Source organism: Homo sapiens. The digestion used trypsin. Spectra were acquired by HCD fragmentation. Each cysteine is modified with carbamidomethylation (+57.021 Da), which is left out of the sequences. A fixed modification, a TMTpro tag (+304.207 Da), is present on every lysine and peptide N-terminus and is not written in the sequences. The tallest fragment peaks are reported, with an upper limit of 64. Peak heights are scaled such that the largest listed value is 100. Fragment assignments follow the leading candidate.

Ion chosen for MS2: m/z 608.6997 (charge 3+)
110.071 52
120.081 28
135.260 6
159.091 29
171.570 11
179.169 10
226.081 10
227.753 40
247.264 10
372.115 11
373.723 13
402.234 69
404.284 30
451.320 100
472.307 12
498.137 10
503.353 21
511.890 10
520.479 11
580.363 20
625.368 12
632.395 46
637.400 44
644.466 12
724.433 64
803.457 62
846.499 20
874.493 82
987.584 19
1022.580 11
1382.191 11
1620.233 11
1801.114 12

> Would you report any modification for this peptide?
No, there is none to report.

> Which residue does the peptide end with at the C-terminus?
Lysine (K).

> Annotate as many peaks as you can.
W immonium = 159.091; b1 = 404.284; y1 = 451.320; b2 = 503.353; b3 = 632.395; y2 = 637.400; y3 = 724.433; b5 = 803.457; a6 = 846.499; b6 = 874.493; b7 = 987.584

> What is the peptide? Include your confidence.
VVENGALLSWK (near certain)

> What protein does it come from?
Dystroglycan 1 (DAG1, Q14118), residues 251 to 261.

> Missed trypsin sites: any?
The peptide contains none.

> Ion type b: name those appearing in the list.
b1, b2, b3, b5, b6 and b7.

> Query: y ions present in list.
y1, y2 and y3.